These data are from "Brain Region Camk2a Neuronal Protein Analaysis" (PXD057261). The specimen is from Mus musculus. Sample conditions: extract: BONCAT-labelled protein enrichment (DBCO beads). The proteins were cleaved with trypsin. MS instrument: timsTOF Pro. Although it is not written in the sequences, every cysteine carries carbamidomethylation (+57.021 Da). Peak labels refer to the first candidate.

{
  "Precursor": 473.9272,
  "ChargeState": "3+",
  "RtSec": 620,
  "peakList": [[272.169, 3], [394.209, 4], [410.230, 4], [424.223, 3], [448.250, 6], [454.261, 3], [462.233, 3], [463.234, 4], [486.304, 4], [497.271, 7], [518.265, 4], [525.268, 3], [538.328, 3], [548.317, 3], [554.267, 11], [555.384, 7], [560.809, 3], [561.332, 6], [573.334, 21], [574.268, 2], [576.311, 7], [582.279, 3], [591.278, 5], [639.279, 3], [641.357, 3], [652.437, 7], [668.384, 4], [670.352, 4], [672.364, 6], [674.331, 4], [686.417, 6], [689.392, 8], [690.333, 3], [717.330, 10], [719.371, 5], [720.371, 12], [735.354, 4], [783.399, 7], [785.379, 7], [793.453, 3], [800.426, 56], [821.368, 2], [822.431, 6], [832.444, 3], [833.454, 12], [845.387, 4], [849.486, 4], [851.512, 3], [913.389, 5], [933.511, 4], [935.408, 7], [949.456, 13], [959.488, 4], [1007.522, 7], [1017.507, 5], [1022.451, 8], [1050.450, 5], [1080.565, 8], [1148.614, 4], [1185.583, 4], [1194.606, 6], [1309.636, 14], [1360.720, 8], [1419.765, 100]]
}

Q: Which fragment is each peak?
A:
m/z 272.17: y2 +PR
m/z 486.30: y4 +TL
m/z 573.33: y5 +S
m/z 686.42: y6 +I
m/z 849.49: y7 +Y
m/z 424.22: b6^2
m/z 518.27: b8^2 +ST
m/z 1148.61: b9 +L
m/z 832.44: y7-NH3
m/z 554.27: b4-NH3
m/z 717.33: b5-NH3
m/z 1017.51: b8-H2O
m/z 1419.77: precursor

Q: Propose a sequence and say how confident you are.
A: RREEYISTLPR [firm, 99%]

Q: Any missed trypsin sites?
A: Uncut after R1 and R2; total 2.